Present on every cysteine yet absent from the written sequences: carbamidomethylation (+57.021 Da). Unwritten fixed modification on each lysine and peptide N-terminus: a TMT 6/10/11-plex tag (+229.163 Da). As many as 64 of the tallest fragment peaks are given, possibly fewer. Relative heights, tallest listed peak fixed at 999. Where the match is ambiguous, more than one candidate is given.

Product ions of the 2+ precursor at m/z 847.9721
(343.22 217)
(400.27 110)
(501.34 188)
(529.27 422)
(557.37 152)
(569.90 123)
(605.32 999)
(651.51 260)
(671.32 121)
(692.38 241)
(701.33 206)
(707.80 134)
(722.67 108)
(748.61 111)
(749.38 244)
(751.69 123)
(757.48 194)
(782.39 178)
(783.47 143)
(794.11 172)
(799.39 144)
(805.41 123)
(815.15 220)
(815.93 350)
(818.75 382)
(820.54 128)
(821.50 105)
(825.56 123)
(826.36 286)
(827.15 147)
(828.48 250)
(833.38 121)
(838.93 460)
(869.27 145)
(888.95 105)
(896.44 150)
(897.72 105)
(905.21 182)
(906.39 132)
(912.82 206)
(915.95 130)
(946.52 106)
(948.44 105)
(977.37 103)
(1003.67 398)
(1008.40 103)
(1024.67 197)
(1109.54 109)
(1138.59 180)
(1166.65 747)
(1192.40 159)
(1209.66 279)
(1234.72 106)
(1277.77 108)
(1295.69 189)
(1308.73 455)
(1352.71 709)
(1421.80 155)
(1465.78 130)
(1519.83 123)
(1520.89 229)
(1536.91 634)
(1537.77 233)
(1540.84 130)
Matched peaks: 557.37 is y5; 671.32 is y6 +N; 799.39 is y7 +Q; 946.52 is y8 +F; 1003.67 is y9 +G; 1166.65 is y10 +Y; 1295.69 is y11 +E; 1352.71 is y12 +G; 343.22 is b1 +L; 400.27 is b2 +G; 529.27 is b3 +E; 692.38 is b4 +Y; 749.38 is b5 +G; 896.44 is b6 +F; 1024.67 is b7 +Q; 1138.59 is b8 +N; 1209.66 is b9 +A; 1308.73 is b10 +V; 1421.80 is b11 +L; 1520.89 is b12 +V; 501.34 is a3; 838.93 is p-H2O++
Candidate: LGEYGFQNAVLVR (confidence 99%)
Formula: C75[13C]4H124N19[15N]O21 | Theoretical neutral mass: 1693.9354 Da | Error: -3.4 ppm | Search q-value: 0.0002 | Organism: Rattus norvegicus

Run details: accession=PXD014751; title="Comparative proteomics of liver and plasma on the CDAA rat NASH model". The sample originates from Rattus norvegicus. Conditions of this sample: strain: Han Wistar (RjHan:WI); time: 12 weeks on diet; diet: CDAA and CSAA animals mixed in one TMT plex. Proteins were proteolysed with trypsin. Measured on Orbitrap Fusion Lumos (CID). Fragment m/z values are accurate only to about 0.5.